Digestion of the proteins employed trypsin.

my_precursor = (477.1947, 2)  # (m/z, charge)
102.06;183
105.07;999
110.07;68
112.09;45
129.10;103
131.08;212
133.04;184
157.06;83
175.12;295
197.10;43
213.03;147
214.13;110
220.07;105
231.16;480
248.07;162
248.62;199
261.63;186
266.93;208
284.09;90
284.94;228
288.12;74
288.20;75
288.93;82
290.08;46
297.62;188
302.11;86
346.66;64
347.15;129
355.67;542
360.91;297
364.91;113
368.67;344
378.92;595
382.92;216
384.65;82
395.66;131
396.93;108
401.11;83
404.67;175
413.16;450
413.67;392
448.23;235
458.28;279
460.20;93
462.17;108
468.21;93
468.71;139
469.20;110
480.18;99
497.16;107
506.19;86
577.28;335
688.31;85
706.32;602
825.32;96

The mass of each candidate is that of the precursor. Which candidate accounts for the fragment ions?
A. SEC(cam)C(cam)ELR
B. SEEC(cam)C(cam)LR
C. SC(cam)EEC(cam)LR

Candidate C: SC(cam)EEC(cam)LR. A count of matched b and y ions gives 3 for A, 3 for B and 6 for C.

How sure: good, 95%
What each peak is: 102.06 -> E immonium; 112.09 -> R-17 immonium; 133.04 -> C(cam) immonium; 175.12 -> y1; 220.07 -> a2; 248.07 -> b2; 288.20 -> y2; 448.23 -> y3; 577.28 -> y4; 688.31 -> y5-18; 706.32 -> y5